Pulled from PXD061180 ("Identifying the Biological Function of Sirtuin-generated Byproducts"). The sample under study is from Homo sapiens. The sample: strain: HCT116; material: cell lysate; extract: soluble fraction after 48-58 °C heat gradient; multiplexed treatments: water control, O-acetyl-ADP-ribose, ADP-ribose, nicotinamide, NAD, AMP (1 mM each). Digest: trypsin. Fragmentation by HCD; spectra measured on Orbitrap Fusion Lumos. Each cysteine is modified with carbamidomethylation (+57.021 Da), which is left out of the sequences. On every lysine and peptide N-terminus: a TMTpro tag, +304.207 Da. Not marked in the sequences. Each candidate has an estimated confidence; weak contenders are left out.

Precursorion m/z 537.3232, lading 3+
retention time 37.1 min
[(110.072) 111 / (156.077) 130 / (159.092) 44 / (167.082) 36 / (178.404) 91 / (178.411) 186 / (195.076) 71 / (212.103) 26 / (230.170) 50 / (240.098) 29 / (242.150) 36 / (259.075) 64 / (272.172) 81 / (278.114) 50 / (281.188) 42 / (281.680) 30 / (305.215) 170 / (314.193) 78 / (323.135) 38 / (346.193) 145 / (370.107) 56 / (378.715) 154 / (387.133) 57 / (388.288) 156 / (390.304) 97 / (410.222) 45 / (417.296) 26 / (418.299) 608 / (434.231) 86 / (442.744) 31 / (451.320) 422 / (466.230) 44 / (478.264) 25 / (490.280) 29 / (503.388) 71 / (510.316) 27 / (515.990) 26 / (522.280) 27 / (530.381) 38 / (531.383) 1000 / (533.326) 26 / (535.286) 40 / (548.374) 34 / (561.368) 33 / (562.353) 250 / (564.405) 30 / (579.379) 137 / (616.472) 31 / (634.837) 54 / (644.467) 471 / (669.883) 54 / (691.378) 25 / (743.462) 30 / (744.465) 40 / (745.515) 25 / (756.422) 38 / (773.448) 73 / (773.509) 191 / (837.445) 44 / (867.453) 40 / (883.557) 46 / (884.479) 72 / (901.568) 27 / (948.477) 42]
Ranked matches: {"LILEQ[Ammonia-loss]M[Oxidation]QK": 0.50, "LILEQM[Oxidation]Q[Ammonia-loss]K": 0.15}
The peaks do not settle the modification site.
Annotated peaks for the first candidate:
internal Q[Ammonia-loss]M[Oxidation] 259.075
y2-NH3++ 281.680
intact tag 305.215
internal Q[Ammonia-loss]M[Oxidation]Q 387.133
a1 390.304
b1 418.299
y1 451.320
a2 503.388
prec-CH4SO+++ 515.990
b2 531.383
y2-H2O 561.368
y2-NH3 562.353
y2 579.379
a3 616.472
b3 644.467
a4 745.515
y4-CH4SO 773.448
b4 773.509
y4 837.445
y5-H2O 948.477